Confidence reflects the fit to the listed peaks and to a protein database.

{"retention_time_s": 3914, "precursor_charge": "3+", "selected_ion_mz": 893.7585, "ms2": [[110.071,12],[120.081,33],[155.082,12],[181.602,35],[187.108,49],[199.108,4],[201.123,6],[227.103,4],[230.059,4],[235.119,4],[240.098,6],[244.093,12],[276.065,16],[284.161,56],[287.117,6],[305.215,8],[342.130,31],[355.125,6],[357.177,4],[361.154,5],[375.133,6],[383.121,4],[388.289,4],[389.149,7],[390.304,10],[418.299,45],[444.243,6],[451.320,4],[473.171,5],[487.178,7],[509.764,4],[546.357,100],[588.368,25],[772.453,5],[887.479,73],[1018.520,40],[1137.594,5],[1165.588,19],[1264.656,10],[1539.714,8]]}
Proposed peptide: [+304.2071]-IQPEDMFVC[+57.0215]DINEQDISGPPA
Probability: 0.99
Formula: C109[13C]7H180N26[15N]2O40S2
Monoisotopic mass: 2678.2529 Da
Precursor mass error: +0.3 ppm
Share of listed intensity explained: 82%
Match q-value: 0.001
Protein: Methylthioribulose-1-phosphate dehydratase (Apip, Q9WVQ5)
Location: 67-87
Precursor neutral mass: 2678.254 Da
Cleavage: one end was not made by the enzyme
Residues whose order the peaks leave open: P3-E4, C9-D10, I11-G18, P20-A21
Annotation:
187.108  y(2)+
284.161  y(3)+
418.299  b(1)+
546.357  b(2)+
772.453  b(4)+
887.479  b(5)+
1018.520  b(6)+
1165.588  b(7)+
1264.656  b(8)+
1539.714  b(10)+
390.304  a(1)+
1137.594  a(7)+
155.082  GP internal
199.108  PE-CO internal
201.123  IS internal
227.103  PE internal
244.093  NE internal
276.065  C[+57.0215]D internal
342.130  PED internal
357.177  INE internal
375.133  VC[+57.0215]D internal
389.149  C[+57.0215]DI internal
473.171  PEDM internal
487.178  NEQD internal
120.081  Imm-F
305.215  tag ion

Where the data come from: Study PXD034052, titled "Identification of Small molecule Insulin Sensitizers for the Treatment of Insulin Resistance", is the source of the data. The analysed material came from Mus musculus. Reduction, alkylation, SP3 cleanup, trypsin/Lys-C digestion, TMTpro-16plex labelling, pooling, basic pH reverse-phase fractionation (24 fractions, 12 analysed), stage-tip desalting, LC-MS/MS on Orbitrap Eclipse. Experimental condition: multiplex: pooled TMTpro-16plex channels of mixed experimental conditions. Enzyme used for proteolysis: trypsin. Instrument = Orbitrap Eclipse; fragmentation = HCD.